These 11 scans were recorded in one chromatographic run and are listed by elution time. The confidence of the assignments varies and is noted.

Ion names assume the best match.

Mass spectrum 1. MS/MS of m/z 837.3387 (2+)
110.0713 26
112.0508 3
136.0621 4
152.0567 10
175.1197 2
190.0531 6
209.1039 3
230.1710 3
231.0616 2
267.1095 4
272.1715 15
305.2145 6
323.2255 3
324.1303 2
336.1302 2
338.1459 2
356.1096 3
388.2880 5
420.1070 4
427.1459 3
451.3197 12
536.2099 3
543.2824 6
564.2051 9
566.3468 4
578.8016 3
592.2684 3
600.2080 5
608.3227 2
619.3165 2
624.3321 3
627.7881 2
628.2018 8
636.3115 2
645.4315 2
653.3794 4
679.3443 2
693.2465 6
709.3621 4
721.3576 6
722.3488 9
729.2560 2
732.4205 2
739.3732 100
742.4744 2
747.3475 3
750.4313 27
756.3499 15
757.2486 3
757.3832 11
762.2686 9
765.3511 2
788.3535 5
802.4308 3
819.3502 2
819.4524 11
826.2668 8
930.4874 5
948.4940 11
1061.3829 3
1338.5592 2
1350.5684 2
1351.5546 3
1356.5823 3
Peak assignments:
  451.3197 y_1
  566.3468 y_2
  653.3794 y_3
  750.4313 y_4
  592.2684 y_7(2+)
  627.7881 y_8(2+)
  190.0531 b_1
  420.1070 b_3
  628.2018 b_5
  757.2486 b_6
  732.4205 y_4-H2O
  819.4524 y_5-H3PO4
  948.4940 y_6-H3PO4
  543.2824 y_7-H3PO4(2+)
  578.8016 y_8-H3PO4(2+)
  636.3115 y_9-H3PO4(2+)
  356.1096 b_3-CH4SO
  427.1459 b_4-CH4SO
  564.2051 b_5-CH4SO
  693.2465 b_6-CH4SO
  826.2668 b_7-H3PO4
  600.2080 a_5
  788.3535 precursor-H3PO4(2+)
  324.1303 DAH internal
  338.1459 AHE internal
  110.0713 imm. H
  305.2145 tag ion
Best hit: (ac)-M(ox)DDAHES(ph)PSDK(tmtpro)
Confidence: 0.99
Mass error: +1.0 ppm

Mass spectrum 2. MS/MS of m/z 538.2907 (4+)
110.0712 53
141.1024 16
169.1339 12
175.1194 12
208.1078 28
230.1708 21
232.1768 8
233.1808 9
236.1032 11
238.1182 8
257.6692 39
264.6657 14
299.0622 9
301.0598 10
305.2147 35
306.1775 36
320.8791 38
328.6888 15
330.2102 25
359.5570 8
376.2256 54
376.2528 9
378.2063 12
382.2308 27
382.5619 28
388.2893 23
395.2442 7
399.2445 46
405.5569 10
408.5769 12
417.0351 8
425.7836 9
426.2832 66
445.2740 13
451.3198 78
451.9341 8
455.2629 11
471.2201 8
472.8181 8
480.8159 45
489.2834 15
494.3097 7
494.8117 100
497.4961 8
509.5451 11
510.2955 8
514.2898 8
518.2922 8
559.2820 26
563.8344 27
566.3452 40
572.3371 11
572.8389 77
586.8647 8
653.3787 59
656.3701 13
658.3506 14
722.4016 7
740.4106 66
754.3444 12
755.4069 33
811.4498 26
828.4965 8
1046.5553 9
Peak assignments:
  451.3198 y_1
  566.3452 y_2
  653.3787 y_3
  740.4106 y_4
  811.4498 y_5
  426.2832 b_3(2+)
  494.8117 b_4(2+)
  330.2102 b_4(3+)
  722.4016 y_4-H2O
  572.8389 b_6-H3PO4(2+)
  110.0712 imm. H
  305.2147 tag ion
Best hit: (tmtpro)-K(tmtpro)GGHSS(ph)PASSDK(tmtpro)
Confidence: 0.85
Alternatives: (tmtpro)-K(tmtpro)GGHS(ph)SPASSDK(tmtpro), probability 0.15
Positional isomers that this scan does not fully resolve.
Mass error: -0.6 ppm

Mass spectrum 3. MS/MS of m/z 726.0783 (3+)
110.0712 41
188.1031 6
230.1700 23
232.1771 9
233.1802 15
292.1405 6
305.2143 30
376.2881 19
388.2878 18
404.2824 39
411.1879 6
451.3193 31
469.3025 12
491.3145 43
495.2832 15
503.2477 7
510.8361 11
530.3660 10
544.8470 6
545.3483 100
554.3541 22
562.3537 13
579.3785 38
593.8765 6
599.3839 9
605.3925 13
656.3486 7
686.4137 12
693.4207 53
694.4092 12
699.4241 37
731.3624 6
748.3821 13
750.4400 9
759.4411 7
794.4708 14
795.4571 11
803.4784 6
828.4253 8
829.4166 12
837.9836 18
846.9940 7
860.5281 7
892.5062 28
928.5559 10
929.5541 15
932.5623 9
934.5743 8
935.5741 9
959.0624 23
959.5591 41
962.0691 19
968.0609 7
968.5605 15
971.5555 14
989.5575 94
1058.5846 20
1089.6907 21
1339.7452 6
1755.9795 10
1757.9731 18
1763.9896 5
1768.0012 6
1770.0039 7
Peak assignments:
  451.3193 y_1
  579.3785 y_2
  694.4092 y_3
  795.4571 y_4
  892.5062 y_5
  989.5575 y_6
  495.2832 y_6(2+)
  404.2824 b_1
  491.3145 b_2
  510.8361 b_4(2+)
  562.3537 y_2-NH3
  971.5555 y_6-H2O
  1058.5846 y_7-H3PO4
  794.4708 y_9-H3PO4(2+)
  837.9836 y_10-H3PO4(2+)
  1089.6907 b_5-H3PO4
  545.3483 b_5-H3PO4(2+)
  593.8765 b_6-H3PO4(2+)
  750.4400 b_9-H3PO4(2+)
  376.2881 a_1
  693.4207 precursor-H3PO4(3+)
  411.1879 PPTD internal
  530.3660 PK(tmtpro) internal
  305.2143 tag ion
Best hit: (tmtpro)-VSPK(tmtpro)S(ph)PPTDQK(tmtpro)
Confidence: 0.99
Mass error: +0.4 ppm

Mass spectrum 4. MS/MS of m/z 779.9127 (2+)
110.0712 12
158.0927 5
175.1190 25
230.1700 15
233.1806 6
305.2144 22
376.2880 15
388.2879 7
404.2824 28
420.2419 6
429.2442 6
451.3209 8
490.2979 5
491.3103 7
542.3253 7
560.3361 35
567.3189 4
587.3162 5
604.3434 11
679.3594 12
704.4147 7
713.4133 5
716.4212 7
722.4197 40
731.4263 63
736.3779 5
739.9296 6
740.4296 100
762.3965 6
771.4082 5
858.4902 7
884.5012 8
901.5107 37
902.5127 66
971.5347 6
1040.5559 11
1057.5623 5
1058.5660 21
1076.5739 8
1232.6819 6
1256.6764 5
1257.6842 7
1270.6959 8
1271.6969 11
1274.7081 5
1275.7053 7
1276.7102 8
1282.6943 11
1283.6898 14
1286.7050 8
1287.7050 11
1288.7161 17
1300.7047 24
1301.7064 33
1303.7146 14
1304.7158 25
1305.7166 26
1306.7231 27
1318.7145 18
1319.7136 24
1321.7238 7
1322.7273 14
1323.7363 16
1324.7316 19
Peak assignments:
  175.1190 y_1
  490.2979 y_4
  604.3434 y_5
  901.5107 y_8
  404.2824 b_1
  491.3103 b_2
  158.0927 y_1-NH3
  587.3162 y_5-NH3
  1057.5623 y_10-H3PO4
  560.3361 b_3-H3PO4
  376.2880 a_1
  305.2144 tag ion
Best hit: (tmtpro)-VSS(ph)PTVNTTLR
Confidence: 0.98
Mass error: +1.3 ppm

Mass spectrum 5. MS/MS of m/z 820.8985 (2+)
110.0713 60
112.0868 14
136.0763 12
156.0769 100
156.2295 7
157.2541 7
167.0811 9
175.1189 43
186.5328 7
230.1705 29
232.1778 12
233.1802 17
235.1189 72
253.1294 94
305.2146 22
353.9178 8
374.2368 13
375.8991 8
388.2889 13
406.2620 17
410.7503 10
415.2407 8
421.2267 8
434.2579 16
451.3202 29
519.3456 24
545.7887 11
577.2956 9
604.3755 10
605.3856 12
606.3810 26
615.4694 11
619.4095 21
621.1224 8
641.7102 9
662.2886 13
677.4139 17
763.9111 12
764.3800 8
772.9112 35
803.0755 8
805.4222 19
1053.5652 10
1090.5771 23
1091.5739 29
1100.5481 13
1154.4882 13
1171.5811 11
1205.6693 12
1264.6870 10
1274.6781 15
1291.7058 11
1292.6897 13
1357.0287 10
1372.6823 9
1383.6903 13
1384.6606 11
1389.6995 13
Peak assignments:
  156.0769 y_1
  253.1294 y_2
  406.2620 b_1
  519.3456 b_2
  606.3810 b_3
  677.4139 b_4
  235.1189 y_2-H2O
  1090.5771 b_8-H3PO4
  110.0713 imm. H
  305.2146 tag ion
  1091.5739 b_8-H3PO4 13C
Best hit: (tmtpro)-TLSAS(ph)TQDLSPH
Confidence: 0.65
Alternatives: (tmtpro)-TLSAST(ph)QDLSPH, probability 0.30
Positional isomers that this scan does not fully resolve.

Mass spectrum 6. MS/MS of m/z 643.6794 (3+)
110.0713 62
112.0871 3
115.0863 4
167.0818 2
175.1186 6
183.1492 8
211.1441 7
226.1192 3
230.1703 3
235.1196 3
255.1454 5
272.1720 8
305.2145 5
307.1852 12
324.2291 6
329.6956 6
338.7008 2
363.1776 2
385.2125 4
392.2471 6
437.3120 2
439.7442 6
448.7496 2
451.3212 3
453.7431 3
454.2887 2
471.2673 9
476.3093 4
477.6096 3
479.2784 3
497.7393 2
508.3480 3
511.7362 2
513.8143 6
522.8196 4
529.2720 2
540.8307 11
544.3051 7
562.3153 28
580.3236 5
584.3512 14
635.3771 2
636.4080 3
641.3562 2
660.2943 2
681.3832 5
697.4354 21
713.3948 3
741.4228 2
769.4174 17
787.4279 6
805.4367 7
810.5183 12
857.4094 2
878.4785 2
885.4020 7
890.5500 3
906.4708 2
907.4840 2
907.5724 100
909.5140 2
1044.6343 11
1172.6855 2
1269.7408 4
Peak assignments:
  175.1186 y_1
  272.1720 y_2
  471.2673 y_4
  584.3512 y_5
  697.4354 y_6
  810.5183 y_7
  907.5724 y_8
  454.2887 y_8(2+)
  1044.6343 y_9
  522.8196 y_9(2+)
  1172.6855 y_10
  1269.7408 y_11
  635.3771 y_11(2+)
  392.2471 b_1
  479.2784 b_2
  660.2943 b_3
  885.4020 b_5
  511.7362 b_6(2+)
  255.1454 y_2-NH3
  890.5500 y_8-NH3
  562.3153 b_3-H3PO4
  787.4279 b_5-H3PO4
  857.4094 a_5
  183.1492 PL-CO internal
  211.1441 PL internal
  226.1192 PQ internal
  235.1196 HP internal
  324.2291 PLL internal
  363.1776 PQH internal
  437.3120 PLLL internal
  508.3480 PLLLA internal
  636.4080 PLLLAQ internal
  110.0713 imm. H
  112.0871 imm. R-NH3
  305.2145 tag ion
Best hit: (tmtpro)-SST(ph)PQHPLLLAQPR
Confidence: 0.95
Mass error: -2.2 ppm

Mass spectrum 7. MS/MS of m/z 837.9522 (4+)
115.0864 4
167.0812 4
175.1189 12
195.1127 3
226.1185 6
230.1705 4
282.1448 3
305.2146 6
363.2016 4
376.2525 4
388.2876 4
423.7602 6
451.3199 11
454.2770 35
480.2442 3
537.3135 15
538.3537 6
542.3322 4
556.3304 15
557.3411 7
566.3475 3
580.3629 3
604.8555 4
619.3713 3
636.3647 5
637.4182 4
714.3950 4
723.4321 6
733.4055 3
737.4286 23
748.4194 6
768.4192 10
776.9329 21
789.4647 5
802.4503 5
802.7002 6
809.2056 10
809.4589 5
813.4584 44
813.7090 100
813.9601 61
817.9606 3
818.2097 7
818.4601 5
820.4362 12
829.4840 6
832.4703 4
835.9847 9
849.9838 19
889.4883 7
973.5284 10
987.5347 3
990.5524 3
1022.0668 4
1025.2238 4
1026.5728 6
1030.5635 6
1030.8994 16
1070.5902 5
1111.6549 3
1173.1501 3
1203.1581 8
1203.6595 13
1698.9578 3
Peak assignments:
  175.1189 y_1
  557.3411 y_5
  454.2770 y_8(2+)
  376.2525 b_1
  619.3713 b_4
  423.7602 b_6(2+)
  1111.6549 b_9
  556.3304 b_9(2+)
  604.8555 b_10(2+)
  737.4286 b_13(2+)
  1698.9578 b_15
  849.9838 b_15(2+)
  990.5524 b_18(2+)
  537.3135 y_10-H3PO4(2+)
  636.3647 y_12-H3PO4(2+)
  776.9329 y_15-H3PO4(2+)
  973.5284 y_19-H3PO4(2+)
  1022.0668 y_20-H3PO4(2+)
  1070.5902 y_21-H3PO4(2+)
  1203.1581 y_24-H3PO4(2+)
  829.4840 b_6-NH3
  1030.5635 b_19-NH3(2+)
  813.4584 precursor-H3PO4(4+)
  195.1127 PP internal
  226.1185 PQ internal
  282.1448 PPS internal
  363.2016 PPAP internal
  480.2442 PPSPT internal
  305.2146 tag ion
  813.7090 precursor-H3PO4(4+) 13C
  813.9601 precursor-H3PO4(4+) 13C2
  1203.6595 y_24-H3PO4(2+) 13C
Best hit: (tmtpro)-AATAARPPAPPPAPQPPSPTPS(ph)PPRPTLAR
Confidence: 0.90
Mass error: -0.9 ppm

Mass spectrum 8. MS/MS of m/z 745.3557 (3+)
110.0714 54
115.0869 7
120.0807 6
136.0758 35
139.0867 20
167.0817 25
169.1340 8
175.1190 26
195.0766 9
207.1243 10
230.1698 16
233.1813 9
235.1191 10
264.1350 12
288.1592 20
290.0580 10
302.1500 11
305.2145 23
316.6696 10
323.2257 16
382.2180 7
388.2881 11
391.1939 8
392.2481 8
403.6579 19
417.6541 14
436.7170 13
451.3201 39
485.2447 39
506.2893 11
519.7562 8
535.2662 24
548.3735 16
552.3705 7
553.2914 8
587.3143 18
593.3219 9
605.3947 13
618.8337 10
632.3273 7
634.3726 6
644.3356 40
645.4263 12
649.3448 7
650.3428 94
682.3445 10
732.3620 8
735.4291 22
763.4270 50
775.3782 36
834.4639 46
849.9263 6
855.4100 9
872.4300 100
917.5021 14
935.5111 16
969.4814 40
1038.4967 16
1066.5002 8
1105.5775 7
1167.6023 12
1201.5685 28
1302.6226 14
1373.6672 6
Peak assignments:
  175.1190 y_1
  391.1939 y_3
  587.3143 y_5
  644.3356 y_6
  775.3782 y_7
  872.4300 y_8
  436.7170 y_8(2+)
  969.4814 y_9
  485.2447 y_9(2+)
  392.2481 b_1
  506.2893 b_2
  593.3219 b_3
  650.3428 b_4
  763.4270 b_5
  834.4639 b_6
  935.5111 b_7
  855.4100 y_8-NH3
  1038.4967 y_10-H3PO4
  519.7562 y_10-H3PO4(2+)
  1201.5685 y_11-H3PO4
  1302.6226 y_12-H3PO4
  632.3273 b_4-H2O
  917.5021 b_7-H2O
  1167.6023 b_9-H3PO4
  735.4291 a_5
  136.0758 imm. Y
  305.2145 tag ion
Best hit: (tmtpro)-SNSGLATYS(ph)PPMGPVSER
Confidence: 0.99
Mass error: +1.9 ppm

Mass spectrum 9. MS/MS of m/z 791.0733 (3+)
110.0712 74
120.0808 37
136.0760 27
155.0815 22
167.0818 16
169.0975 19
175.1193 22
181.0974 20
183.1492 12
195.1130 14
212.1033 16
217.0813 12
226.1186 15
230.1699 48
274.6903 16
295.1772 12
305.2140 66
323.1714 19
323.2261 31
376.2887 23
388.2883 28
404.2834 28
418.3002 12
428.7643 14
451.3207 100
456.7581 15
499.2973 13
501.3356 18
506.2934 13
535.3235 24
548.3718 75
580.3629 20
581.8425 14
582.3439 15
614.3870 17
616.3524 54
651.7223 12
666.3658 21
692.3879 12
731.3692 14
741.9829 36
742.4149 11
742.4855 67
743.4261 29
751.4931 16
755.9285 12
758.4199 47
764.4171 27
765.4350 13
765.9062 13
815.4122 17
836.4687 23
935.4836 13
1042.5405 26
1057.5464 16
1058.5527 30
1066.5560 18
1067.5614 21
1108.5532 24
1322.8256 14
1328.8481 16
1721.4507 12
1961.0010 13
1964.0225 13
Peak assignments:
  451.3207 y_1
  614.3870 y_2
  743.4261 y_3
  1042.5405 y_6
  404.2834 b_1
  535.3235 b_2
  666.3658 b_3
  765.4350 b_4
  836.4687 b_5
  581.8425 b_8(2+)
  935.4836 y_14-H3PO4(2+)
  616.3524 b_9-H3PO4(2+)
  765.9062 b_12-H3PO4(2+)
  376.2887 a_1
  758.4199 precursor-H3PO4(3+)
  136.0760 imm. Y
  305.2140 tag ion
  582.3439 b_8(2+) 13C
Best hit: (tmtpro)-VMMVALGRS(ph)PSDEYK(tmtpro)
Confidence: 0.99
Mass error: +0.3 ppm

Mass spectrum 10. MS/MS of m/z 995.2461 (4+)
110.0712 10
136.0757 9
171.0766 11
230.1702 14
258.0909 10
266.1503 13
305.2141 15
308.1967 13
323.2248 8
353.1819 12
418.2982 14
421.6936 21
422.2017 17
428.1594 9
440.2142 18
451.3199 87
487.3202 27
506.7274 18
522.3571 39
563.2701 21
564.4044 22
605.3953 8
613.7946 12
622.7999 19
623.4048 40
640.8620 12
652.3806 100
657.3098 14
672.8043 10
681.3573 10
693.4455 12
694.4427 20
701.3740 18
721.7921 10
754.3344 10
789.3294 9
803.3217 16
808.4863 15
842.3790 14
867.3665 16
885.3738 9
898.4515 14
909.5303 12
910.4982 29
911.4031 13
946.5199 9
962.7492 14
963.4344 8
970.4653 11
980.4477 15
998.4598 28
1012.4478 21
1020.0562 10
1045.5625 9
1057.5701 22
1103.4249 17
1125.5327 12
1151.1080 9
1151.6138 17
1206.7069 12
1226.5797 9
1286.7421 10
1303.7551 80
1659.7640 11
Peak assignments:
  451.3199 y_1
  522.3571 y_2
  623.4048 y_3
  694.4427 y_4
  808.4863 y_5
  909.5303 y_6
  1206.7069 y_9
  1303.7551 y_10
  652.3806 y_10(2+)
  1151.1080 y_20(2+)
  418.2982 b_1
  842.3790 b_4
  605.3953 y_3-H2O
  487.3202 b_2-H3PO4
  911.4031 b_5-H2O
  1012.4478 b_6-H2O
  1045.5625 b_7-H3PO4
  1125.5327 b_7-H2O
  1226.5797 b_8-H2O
  1659.7640 b_13-H2O
  258.0909 PC(cam) internal
  266.1503 PPA internal
  308.1967 LPP internal
  353.1819 ASPP internal
  440.2142 PPASS internal
  305.2141 tag ion
  1151.6138 y_20(2+) 13C
Best hit: (tmtpro)-IS(ph)PC(cam)STLTSSTASPPASSPC(cam)STLPPISTNATAK(tmtpro)
Confidence: 0.90
Mass error: -2.7 ppm

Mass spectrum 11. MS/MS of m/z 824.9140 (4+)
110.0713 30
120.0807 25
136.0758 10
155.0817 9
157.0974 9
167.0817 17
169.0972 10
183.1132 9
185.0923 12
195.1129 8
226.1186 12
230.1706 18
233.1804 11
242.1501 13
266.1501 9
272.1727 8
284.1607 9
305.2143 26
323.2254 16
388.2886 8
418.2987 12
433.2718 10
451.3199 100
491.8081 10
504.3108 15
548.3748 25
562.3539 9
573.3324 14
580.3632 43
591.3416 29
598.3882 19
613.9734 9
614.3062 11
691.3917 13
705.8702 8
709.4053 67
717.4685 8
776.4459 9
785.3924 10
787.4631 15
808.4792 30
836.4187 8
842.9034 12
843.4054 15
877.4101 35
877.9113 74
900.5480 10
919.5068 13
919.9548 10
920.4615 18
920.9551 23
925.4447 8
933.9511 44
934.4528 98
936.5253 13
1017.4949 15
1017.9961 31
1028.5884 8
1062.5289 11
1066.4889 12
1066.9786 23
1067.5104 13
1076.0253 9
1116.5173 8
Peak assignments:
  451.3199 y_1
  580.3632 y_2
  709.4053 y_3
  808.4792 y_4
  936.5253 y_5
  433.2718 b_2
  504.3108 b_3
  591.3416 b_4
  787.4631 b_6
  900.5480 b_7
  785.3924 b_12(2+)
  842.9034 b_13(2+)
  562.3539 y_2-H2O
  691.3917 y_3-H2O
  919.5068 y_5-NH3
  573.3324 b_4-H2O
  877.4101 b_14-H3PO4(2+)
  933.9511 b_15-H3PO4(2+)
  157.0974 SP-CO internal
  167.0817 SP-H2O internal
  185.0923 SP internal
  242.1501 LQ internal
  266.1501 SPV-H2O internal
  284.1607 SPV internal
  110.0713 imm. H
  305.2143 tag ion
  843.4054 b_13(2+) 13C
  877.9113 b_14-H3PO4(2+) 13C
  934.4528 b_15-H3PO4(2+) 13C
Best hit: (tmtpro)-GAASPVLQEDHC(cam)DS(ph)LPSVLQVEEK(tmtpro)
Confidence: 0.95
Mass error: -0.7 ppm

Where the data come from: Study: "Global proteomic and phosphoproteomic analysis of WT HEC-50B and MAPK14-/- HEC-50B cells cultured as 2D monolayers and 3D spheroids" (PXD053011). The specimen is from Homo sapiens. Sample conditions: strain: HEC-50B; material: cells; time: 12 days culture; extract: phosphopeptides (Fe-NTA enrichment); mixed conditions: wild type and MAPK14 knockout, 2D monolayer and 3D spheroid; fraction: 1. Enzymatic digestion was performed using trypsin. The peptide ions were fragmented by HCD; the mass spectrometer was Orbitrap Exploris 480.